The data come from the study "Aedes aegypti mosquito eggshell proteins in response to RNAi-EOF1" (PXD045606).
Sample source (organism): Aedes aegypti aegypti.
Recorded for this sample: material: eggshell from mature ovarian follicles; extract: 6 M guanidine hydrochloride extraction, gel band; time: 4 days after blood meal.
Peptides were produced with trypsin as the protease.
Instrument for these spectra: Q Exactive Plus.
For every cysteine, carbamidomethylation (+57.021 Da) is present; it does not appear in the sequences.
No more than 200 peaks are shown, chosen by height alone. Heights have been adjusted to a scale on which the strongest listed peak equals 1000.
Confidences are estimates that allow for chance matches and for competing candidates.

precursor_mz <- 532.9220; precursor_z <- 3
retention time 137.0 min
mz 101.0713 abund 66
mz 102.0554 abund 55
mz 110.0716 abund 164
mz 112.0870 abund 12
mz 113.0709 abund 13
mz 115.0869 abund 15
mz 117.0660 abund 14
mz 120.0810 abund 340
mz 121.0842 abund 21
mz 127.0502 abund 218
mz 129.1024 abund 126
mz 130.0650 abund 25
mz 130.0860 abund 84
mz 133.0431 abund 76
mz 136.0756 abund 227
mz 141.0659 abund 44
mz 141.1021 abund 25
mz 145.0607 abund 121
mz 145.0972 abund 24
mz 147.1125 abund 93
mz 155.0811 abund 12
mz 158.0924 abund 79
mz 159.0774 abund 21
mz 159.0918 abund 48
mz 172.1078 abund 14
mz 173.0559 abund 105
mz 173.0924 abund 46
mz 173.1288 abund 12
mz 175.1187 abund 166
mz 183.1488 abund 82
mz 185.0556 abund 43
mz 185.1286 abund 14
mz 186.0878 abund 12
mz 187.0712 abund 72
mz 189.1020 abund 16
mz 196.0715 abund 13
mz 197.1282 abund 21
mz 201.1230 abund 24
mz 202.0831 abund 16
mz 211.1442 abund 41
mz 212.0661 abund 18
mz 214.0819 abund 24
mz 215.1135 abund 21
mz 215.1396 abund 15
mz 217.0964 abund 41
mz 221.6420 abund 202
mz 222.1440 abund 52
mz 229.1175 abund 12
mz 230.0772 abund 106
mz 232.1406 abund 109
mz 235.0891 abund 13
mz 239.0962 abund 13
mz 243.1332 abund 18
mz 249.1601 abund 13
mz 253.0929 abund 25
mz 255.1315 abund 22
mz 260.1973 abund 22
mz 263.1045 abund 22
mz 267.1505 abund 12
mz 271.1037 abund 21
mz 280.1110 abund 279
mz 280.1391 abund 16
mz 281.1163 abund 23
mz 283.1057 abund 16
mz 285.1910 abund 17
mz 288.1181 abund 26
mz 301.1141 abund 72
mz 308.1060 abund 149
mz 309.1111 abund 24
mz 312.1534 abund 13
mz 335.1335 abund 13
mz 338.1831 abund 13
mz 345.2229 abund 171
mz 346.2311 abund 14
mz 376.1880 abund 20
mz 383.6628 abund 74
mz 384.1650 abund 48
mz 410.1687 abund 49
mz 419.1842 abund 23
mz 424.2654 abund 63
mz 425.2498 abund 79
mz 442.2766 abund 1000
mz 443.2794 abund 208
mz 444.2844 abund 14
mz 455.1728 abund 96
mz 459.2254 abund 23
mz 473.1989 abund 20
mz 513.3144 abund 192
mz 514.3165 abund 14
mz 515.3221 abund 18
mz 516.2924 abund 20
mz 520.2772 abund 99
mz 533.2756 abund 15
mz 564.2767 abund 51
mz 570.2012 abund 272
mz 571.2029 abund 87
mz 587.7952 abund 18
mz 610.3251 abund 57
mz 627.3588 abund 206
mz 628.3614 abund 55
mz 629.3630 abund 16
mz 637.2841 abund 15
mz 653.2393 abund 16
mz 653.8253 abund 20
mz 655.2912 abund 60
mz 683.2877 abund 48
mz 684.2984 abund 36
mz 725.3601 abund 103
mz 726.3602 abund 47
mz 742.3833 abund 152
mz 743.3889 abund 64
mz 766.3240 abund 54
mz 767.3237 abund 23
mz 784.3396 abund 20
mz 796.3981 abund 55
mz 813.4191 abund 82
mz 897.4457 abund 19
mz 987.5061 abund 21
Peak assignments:
  175.1187 y1 +R
  232.1406 y2 +G
  345.2229 y3 +L
  442.2766 y4 +P
  221.6420 y4++
  513.3144 y5 +A
  627.3588 y6 +N
  742.3833 y7 +D
  813.4191 y8 +A
  308.1060 b2 +CF
  455.1728 b3 +F
  570.2012 b4 +D
  683.2877 b5 +L
  784.3396 b6 +T
  158.0924 y1-NH3
  215.1135 y2-NH3
  424.2654 y4-H2O
  425.2498 y4-NH3
  610.3251 y6-NH3
  725.3601 y7-NH3
  796.3981 y8-NH3
  897.4457 y9-NH3
  766.3240 b6-H2O
  133.0431 a1
  280.1110 a2
  655.2912 a5
  145.0972 int TA-CO
  155.0811 int TA-H2O
  159.0774 int AD-CO
  173.0924 int TA
  183.1488 int PL-CO
  186.0878 int NA
  187.0712 int AD
  197.1282 int LT-H2O
  201.1230 int DL-CO
  202.0831 int DN-CO
  211.1442 int PL
  215.1396 int LT
  229.1175 int DL
  230.0772 int DN
  263.1045 int FD
  288.1181 int TAD
  301.1141 int ADN
  376.1880 int FDL
  410.1687 int FFD
  112.0870 imm R-NH3
  120.0810 imm F
  121.0842 imm F isotope
  222.1440 y4++ isotope
  281.1163 a2 isotope
  309.1111 b2 isotope
  443.2794 y4 isotope
  444.2844 y4 2nd isotope
  514.3165 y5 isotope
  571.2029 b4 isotope
  628.3614 y6 isotope
  629.3630 y6 2nd isotope
  726.3602 y7-NH3 isotope
  743.3889 y7 isotope
  767.3237 b6-H2O isotope
Match: CFFDLTADNAPLGR (secure)
Molecular formula: C70H105N19O22S
Precursor mass error: +2.5 ppm
Backbone bonds with an ion: 12 of 13
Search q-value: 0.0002
Measured neutral mass: 1595.744 Da
Order taken from the database: C1-F2